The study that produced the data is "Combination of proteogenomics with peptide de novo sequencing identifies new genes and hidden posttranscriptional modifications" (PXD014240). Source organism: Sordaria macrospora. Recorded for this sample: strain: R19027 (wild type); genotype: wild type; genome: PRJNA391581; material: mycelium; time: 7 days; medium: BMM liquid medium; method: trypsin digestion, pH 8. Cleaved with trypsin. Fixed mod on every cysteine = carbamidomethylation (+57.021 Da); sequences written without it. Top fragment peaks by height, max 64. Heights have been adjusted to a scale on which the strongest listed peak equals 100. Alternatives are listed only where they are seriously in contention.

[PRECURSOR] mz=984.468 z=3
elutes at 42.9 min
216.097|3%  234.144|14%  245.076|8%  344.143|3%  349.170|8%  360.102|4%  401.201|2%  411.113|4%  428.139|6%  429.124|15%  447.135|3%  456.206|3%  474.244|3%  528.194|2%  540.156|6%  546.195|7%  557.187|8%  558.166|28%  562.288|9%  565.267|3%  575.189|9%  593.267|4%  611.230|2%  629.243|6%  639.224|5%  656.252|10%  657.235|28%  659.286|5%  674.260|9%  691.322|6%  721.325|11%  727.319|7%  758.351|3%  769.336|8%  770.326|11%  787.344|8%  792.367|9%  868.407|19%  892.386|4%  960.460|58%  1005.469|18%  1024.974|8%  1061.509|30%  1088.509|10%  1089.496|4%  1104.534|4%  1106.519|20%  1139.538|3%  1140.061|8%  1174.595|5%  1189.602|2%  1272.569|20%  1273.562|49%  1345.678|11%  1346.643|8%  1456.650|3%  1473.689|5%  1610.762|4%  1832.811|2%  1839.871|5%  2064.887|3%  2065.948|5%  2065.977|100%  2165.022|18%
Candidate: QSDDEVLVPETQHQGNITPATENVDSK
Confidence: 99%
Other possibilities: -
Modified residues: none
Molecular formula: C122H195N35O50
Share of listed intensity explained: 69%
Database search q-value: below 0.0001
Source protein: DUF7357 domain-containing protein (SMACR_06904, A0A8S8ZVY9)
Location: 1057-1083
Taxon: Sordaria macrospora
What each peak is: y2 234.144, y3 349.170, y5 562.288, y6 691.322, y7 792.367, y9 960.460, y10 1061.509, y11 1174.595, y13 1345.678, y14 1473.689, y15 1610.762, y17 1839.871, y19 2065.977, y20 2165.022, b2 216.097, b5 575.189, b6 674.260, b7 787.344, y19-NH3++ 1024.974, b4-H2O 428.139, b4-NH3 429.124, b5-H2O 557.187, b5-NH3 558.166, b6-H2O 656.252, b6-NH3 657.235, b7-H2O 769.336, b7-NH3 770.326, b8-H2O 868.407, internal-DE 245.076, internal-DEV 344.143, internal-DDE 360.102, internal-SDDE 447.135, internal-PETQ 456.206, internal-PETQH 593.267, internal-PETQHQ 721.325